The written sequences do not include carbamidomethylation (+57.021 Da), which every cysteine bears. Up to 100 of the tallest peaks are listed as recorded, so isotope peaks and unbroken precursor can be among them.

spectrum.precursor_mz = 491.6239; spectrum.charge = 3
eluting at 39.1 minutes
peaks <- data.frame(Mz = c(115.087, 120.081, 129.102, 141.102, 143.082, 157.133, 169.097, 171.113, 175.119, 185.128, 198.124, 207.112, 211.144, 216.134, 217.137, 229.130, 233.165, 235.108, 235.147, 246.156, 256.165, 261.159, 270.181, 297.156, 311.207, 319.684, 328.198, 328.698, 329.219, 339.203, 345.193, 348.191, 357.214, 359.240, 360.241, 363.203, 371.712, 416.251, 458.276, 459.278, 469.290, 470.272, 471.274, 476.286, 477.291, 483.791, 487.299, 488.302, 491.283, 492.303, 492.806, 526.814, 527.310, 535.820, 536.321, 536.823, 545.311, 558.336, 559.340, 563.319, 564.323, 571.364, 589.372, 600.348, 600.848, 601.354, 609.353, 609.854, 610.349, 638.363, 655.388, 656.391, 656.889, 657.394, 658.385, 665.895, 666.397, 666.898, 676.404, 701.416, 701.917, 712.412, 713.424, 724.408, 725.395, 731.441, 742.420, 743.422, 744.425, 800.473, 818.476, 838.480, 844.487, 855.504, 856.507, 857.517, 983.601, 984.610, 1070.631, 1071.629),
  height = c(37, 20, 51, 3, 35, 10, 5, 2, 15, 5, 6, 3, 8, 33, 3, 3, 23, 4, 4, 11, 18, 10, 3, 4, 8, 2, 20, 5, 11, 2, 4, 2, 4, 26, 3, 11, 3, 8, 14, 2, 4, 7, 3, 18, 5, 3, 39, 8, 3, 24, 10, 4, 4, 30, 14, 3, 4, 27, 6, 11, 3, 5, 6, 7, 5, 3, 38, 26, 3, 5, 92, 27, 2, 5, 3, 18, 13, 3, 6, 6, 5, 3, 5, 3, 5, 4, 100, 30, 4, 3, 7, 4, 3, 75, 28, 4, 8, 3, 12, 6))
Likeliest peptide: AALFSKLSPAQLAR
Chance of being right: 99%
PTMs: none; Formula: C67H113N19O18; Calculated monoisotopic mass: 1471.8511 Da; Mass error: -0.8 ppm; Bonds covered: 13 of 13
Fragment matches: a2 at 115.087; Imm-F at 120.081; PA-CO internal at 141.102; b2 at 143.082; AL-CO internal at 157.133; PA internal at 169.097; y1 at 175.119; AL internal at 185.128; SK-H2O internal at 198.124; FS-CO internal at 207.112; SK internal at 216.134; SK internal 13C at 217.137; y2-NH3 at 229.130; LF-CO internal at 233.165; FS internal at 235.108; y2 at 246.156; b3 at 256.165; LF internal at 261.159; PAQ internal at 297.156; SKL-H2O internal at 311.207; y6-NH3^2 at 319.684; y6^2 at 328.198; y6^2 13C at 328.698; SKL internal at 329.219; LFS internal at 348.191; y3 at 359.240; y3 13C at 360.241; y7-NH3^2 at 363.203; y7^2 at 371.712; SKLS internal at 416.251; y4-H2O at 469.290; y4-NH3 at 470.272; y4-NH3 13C at 471.274; LFSK internal at 476.286; LFSK internal 13C at 477.291; y9-NH3^2 at 483.791; y4 at 487.299; y4 13C at 488.302; y10-H2O^2 at 526.814; y10-NH3^2 at 527.310; y10^2 at 535.820; y10^2 13C at 536.321; y10^2 13C2 at 536.823; y5 at 558.336; y5 13C at 559.340; b6-H2O at 600.348; b6-H2O 13C at 601.354; y11^2 at 609.353; y11^2 13C at 609.854; y6-NH3 at 638.363; y6 at 655.388; y6 13C at 656.391; y6 13C2 at 657.394; y12^2 at 665.895; y12^2 13C at 666.397; y12^2 13C2 at 666.898; y13^2 at 701.416; y13^2 13C at 701.917; y7-H2O at 724.408; y7-NH3 at 725.395; b7 at 731.441; y7 at 742.420; y7 13C at 743.422; y7 13C2 at 744.425; b8-H2O at 800.473; b8 at 818.476; y8-NH3 at 838.480; y8 at 855.504; y8 13C at 856.507; y8 13C2 at 857.517; y9 at 983.601; y9 13C at 984.610; y10 at 1070.631; y10 13C at 1071.629

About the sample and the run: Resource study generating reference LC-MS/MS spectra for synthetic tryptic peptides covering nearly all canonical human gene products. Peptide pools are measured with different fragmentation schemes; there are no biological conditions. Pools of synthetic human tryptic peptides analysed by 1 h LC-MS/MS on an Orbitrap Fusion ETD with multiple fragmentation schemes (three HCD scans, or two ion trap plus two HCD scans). Sample conditions: run type: standard. Frag. method: HCD. Material: synthetic peptides.